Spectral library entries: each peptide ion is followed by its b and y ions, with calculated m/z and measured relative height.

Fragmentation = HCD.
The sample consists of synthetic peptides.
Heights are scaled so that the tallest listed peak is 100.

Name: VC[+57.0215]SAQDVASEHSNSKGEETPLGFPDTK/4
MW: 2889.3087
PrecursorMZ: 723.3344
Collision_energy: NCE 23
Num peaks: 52
147.113 2 y1
248.160 19 y2
260.106 47 b2
347.138 5 b3
418.175 2 b4
437.737 10 y8²⁺
460.240 8 y4
488.261 2 y9²⁺
546.234 1 b5
592.754 1 b11²⁺
607.309 1 y5
615.299 2 y17³⁺
639.274 1 b18³⁺
658.313 1 y18³⁺
661.261 3 b6
664.330 8 y6
672.957 4 b19³⁺
687.324 3 y19³⁺
705.308 3 b20³⁺
709.862 2 y13²⁺
711.003 4 y20³⁺
743.003 2 b21³⁺
744.026 4 y21³⁺
760.329 1 b7
762.010 1 b22³⁺
777.414 2 y7
782.368 6 y22³⁺
800.855 1 b15²⁺
810.399 1 y15²⁺
811.033 2 b23³⁺
825.054 11 y23³⁺
829.365 2 b16²⁺
831.367 1 b8
848.733 15 y24³⁺
853.915 3 y16²⁺
874.467 15 y8
877.744 100 y25³⁺
881.726 2 b25³⁺
922.445 3 y17²⁺
931.087 18 y26³⁺
975.515 3 y9
986.966 2 y18²⁺
1008.932 3 b19²⁺
1030.482 4 y19²⁺
1066.000 7 y20²⁺
1104.557 2 y10
1115.535 1 y21²⁺
1173.048 4 y22²⁺
1216.045 1 b23²⁺
1237.078 1 y23²⁺
1272.596 1 y24²⁺
1290.621 1 y12

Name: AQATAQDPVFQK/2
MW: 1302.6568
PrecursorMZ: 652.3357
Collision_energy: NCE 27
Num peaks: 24
147.113 10 y1
200.103 100 b2
271.140 42 b3
275.171 12 y2
372.188 16 b4
422.240 21 y3
431.227 1 y7²⁺
443.225 8 b5
466.745 3 y8²⁺
517.269 2 y9²⁺
521.308 2 y4
552.788 7 y10²⁺
571.283 4 b6
616.817 4 y11²⁺
618.361 61 y5
686.310 8 b7
733.388 26 y6
861.446 31 y7
882.432 4 b9
932.484 42 y8
1029.500 3 b10
1033.531 52 y9
1104.568 84 y10
1157.559 2 b11

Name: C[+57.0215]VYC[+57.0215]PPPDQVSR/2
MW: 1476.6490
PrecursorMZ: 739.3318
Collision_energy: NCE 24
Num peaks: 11
175.119 6 y1
260.106 27 b2
423.170 20 b3
448.235 19 y8²⁺
528.251 10 y9²⁺
583.200 19 b4
609.782 4 y10²⁺
798.410 16 y7
895.463 100 y8
1055.494 28 y9
1218.557 21 y10

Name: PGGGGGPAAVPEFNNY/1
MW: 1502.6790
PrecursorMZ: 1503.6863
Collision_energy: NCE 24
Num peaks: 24
269.124 1 b4
326.146 1 b5
383.167 1 b6
410.167 1 y3
480.220 1 b7
551.257 5 b8
557.235 1 y4
622.294 14 b9
721.363 100 b10
783.331 25 y6
818.416 1 b11
882.399 7 y7
947.458 5 b12
953.436 2 y8
1024.473 1 y9
1094.526 5 b13
1121.526 3 y10
1178.548 2 y11
1208.569 3 b14
1235.569 1 y12
1292.591 1 y13
1322.612 3 b15
1349.612 2 y14
1406.634 1 y15

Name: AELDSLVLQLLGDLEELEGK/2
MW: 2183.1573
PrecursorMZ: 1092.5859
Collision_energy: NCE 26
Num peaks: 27
147.113 1 y1
201.087 5 b2
204.134 20 y2
314.171 2 b3
333.177 16 y3
429.198 7 b4
446.261 10 y4
516.230 7 b5
575.304 10 y5
629.314 22 b6
704.346 9 y6
728.383 36 b7
817.430 8 y7
841.467 22 b8
878.491 1 y16²⁺
932.457 19 y8
969.525 20 b9
989.479 100 y9
992.546 4 y18²⁺
1082.609 36 b10
1102.563 55 y10
1195.693 17 b11
1215.647 38 y11
1252.715 6 b12
1343.705 35 y12
1456.789 43 y13
1555.858 17 y14

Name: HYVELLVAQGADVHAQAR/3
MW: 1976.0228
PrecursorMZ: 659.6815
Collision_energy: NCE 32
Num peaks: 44
175.119 9 y1
246.156 8 y2
291.659 26 y5²⁺
301.130 64 b2
321.666 1 b5²⁺
341.193 14 y6²⁺
374.215 12 y3
378.208 9 b6²⁺
398.707 8 y7²⁺
400.198 14 b3
427.742 17 b7²⁺
434.225 6 y8²⁺
445.252 43 y4
462.736 18 y9²⁺
526.765 9 y10²⁺
529.241 21 b4
555.801 9 b10²⁺
562.284 29 y11²⁺
582.311 56 y5
611.818 12 y12²⁺
642.325 65 b5
668.360 8 y13²⁺
681.379 36 y6
724.902 5 y14²⁺
755.409 99 b6
766.896 3 b14²⁺
789.423 5 y15²⁺
796.406 36 y7
802.415 1 b15²⁺
838.958 10 y16²⁺
854.477 41 b7
866.444 1 b16²⁺
867.443 22 y8
920.489 5 y17²⁺
924.465 100 y9
1052.523 37 y10
1110.594 3 b10
1123.560 58 y11
1181.631 1 b11
1222.629 20 y12
1296.658 5 b12
1335.713 5 y13
1395.727 2 b13
1448.797 1 y14

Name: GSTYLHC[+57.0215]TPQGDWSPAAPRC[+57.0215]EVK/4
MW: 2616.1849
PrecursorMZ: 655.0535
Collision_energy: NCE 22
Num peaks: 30
145.061 3 b2
147.113 2 y1
246.181 6 y2
409.172 2 b4
434.220 2 y11³⁺
460.700 8 b8²⁺
472.563 2 y12³⁺
509.227 7 b9²⁺
514.271 15 y9²⁺
522.256 2 b5
557.787 17 y10²⁺
566.607 100 y15³⁺
573.256 25 b10²⁺
600.290 1 y16³⁺
601.767 7 b11²⁺
653.633 2 y17³⁺
659.280 9 b12²⁺
699.319 12 y18³⁺
708.340 18 y12²⁺
736.851 94 y13²⁺
737.014 11 y19³⁺
752.320 1 b13²⁺
791.369 20 y20³⁺
795.836 2 b14²⁺
800.880 14 y14²⁺
825.051 13 y21³⁺
849.407 30 y15²⁺
920.393 37 b8
1017.446 1 b9
1145.504 2 b10

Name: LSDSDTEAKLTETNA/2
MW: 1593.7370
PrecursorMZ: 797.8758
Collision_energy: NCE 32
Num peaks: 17
201.123 100 b2
204.098 95 y2
305.146 48 y3
316.150 65 b3
403.182 27 b4
518.209 41 b5
776.415 54 y7
819.337 37 b8
847.452 78 y8
947.432 45 b9
976.495 31 y9
1060.516 47 b10
1077.542 48 y10
1161.563 31 b11
1192.569 33 y11
1279.601 26 y12
1290.606 25 b12

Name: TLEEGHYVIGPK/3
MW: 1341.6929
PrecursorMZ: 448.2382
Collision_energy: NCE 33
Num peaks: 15
147.113 88 y1
215.139 71 b2
244.166 68 y2
301.187 85 y3
407.235 63 y7²⁺
414.271 49 y4
435.745 68 y8²⁺
500.267 55 y9²⁺
513.340 38 y5
564.788 100 y10²⁺
621.330 41 y11²⁺
676.403 83 y6
813.462 10 y7
870.483 35 y8
999.526 16 y9

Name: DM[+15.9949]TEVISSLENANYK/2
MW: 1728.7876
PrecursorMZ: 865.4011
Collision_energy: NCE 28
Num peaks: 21
147.113 4 y1
263.070 44 b2
310.176 6 y2
364.117 16 b3
424.219 14 y3
493.160 40 b4
495.256 9 y4
592.228 29 b5
609.299 18 y5
705.312 10 b6
738.342 20 y6
792.344 4 b7
851.426 13 y7
879.376 2 b8
938.458 28 y8
992.461 2 b9
1025.490 100 y9
1138.574 78 y10
1237.642 35 y11
1366.685 12 y12
1467.733 14 y13